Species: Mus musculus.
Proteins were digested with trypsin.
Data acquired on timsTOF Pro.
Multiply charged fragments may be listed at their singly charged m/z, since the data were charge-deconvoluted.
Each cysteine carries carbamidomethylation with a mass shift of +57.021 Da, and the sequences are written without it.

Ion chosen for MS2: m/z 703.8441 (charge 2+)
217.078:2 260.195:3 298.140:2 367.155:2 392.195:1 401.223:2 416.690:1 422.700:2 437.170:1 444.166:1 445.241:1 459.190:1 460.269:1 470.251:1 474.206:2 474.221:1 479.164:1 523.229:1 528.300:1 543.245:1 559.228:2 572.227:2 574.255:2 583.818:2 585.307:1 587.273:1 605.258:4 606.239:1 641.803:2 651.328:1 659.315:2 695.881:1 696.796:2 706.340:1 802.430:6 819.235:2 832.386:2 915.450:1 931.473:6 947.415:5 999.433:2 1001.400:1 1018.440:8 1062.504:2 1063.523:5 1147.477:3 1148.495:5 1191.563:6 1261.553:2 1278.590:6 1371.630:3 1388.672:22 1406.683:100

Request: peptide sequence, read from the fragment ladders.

With a charge of 2+, the precursor at m/z 703.8441 amounts to 1405.674 Da as a neutral molecule.

Here is the y series, read from the C-terminus and starting from water plus a proton (19.018):
y2 260.195: +241.177 = a gap that may be K + L/I (this step gives no order)
y4 460.269: +200.074 = a gap that may be A + E (this step gives no order)
y ion 802.430: +342.161 = a gap that may be R + W (this step gives no order)
y ion 931.473: +129.043 = E
y ion 1062.504: +131.031 = M
y ion 1191.563: +129.059 = E
y ion 1278.590: +87.027 = S
The whole peptide (MH+) lies 128.09 above the last y ion, matching K

In the b series, reading runs from the N-terminus and begins at a proton (1.007):
b ion 605.258: +604.251 = a gap of unknown composition
b ion 832.386: +227.128 = a gap that may be A + R, or L/I + N, or Q + V (this step gives no order)
b ion 947.415: +115.029 = D
b ion 1018.440: +71.025 = A
b ion 1147.477: +129.037 = E
Remainder from the last b ion to MH+ minus water: 241.19 = a gap that may be K + L/I (this step gives no order)

Sequence with mass gaps: KSEME[227.128]DAE[241.177].

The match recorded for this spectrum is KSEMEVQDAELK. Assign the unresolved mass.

227.128: VQ, 227.127 by calculation
241.177: LK, 241.179 by calculation
Total: 1405.676 Da calculated, 1405.674 Da from the precursor.

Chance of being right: 0.99
Fragment annotation: 260.195 -> y2 +LK; 460.269 -> y4 +AE; 802.430 -> y7 +VQD; 931.473 -> y8 +E; 1062.504 -> y9 +M; 1191.563 -> y10 +E; 1278.590 -> y11 +S; 605.258 -> b5; 832.386 -> b7 +VQ; 416.690 -> b7++; 947.415 -> b8 +D; 474.206 -> b8++; 1018.440 -> b9 +A; 1147.477 -> b10 +E; 574.255 -> b10++; 587.273 -> y10-H2O++; 1261.553 -> y11-NH3; 459.190 -> b4-NH3; 1406.683 -> precursor